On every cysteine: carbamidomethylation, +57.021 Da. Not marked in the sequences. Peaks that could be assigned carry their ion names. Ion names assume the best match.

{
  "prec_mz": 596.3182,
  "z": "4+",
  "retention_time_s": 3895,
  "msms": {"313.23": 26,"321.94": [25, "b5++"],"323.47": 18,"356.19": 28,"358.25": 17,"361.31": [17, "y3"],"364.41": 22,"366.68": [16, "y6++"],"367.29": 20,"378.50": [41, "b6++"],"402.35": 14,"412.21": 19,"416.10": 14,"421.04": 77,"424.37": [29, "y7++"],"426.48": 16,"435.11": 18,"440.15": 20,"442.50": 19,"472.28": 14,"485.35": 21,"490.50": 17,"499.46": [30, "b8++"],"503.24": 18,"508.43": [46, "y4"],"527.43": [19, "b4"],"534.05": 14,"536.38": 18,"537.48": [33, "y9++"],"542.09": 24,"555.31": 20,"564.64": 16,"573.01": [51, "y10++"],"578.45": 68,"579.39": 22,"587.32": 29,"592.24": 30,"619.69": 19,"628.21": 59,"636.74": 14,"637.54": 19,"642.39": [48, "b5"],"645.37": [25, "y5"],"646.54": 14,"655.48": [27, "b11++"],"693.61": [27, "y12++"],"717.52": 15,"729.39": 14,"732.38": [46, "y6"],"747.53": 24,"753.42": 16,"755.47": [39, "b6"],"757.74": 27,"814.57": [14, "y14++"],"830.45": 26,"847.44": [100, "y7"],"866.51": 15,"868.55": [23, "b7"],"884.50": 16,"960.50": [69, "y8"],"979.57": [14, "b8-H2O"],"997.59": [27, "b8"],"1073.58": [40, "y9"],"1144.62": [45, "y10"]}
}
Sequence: RQNKDLIELQALIDSHFEGR (99%)
Formula: C103H168N32O33; Mass error: -0.6 ppm; Source protein: Troponin T, fast skeletal muscle (TNNT3, A0ABM5FL80); Location: 46-65

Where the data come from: Biological source: Pogona vitticeps. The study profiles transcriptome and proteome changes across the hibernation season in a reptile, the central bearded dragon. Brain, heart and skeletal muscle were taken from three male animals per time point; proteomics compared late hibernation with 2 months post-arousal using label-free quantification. The peptides result from digestion with trypsin. The mass spectrometer used for acquisition was Orbitrap Fusion Lumos. Fragments were measured at unit resolution, so match them within 0.5 m/z.